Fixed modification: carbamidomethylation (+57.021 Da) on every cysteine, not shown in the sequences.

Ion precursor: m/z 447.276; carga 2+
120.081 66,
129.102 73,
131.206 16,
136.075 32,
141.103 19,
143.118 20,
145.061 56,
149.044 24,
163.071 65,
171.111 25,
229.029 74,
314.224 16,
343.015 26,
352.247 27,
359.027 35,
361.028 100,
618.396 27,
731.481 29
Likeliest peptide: KKFLTLGS (prob. 0.90)
Formula: C42H72N10O11
Calculated mass: 892.5382 Da
Bond coverage: 2 of 7
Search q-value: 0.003
Measured neutral mass: 892.537 Da
Order not shown by the fragments: K1-T5, G7-S8
Peak labels:
120.081: Imm-F
163.071: y2
145.061: y2-H2O
731.481: b6
618.396: b5

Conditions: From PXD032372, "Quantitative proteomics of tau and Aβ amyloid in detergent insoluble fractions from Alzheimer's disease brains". Taxonomy: Homo sapiens. Recorded for this sample: material: frontal cortex; clinical group: Alzheimer's disease. Digestion of the proteins employed Lys-N. Tandem mass spectra were obtained on Orbitrap Eclipse by means of HCD fragmentation.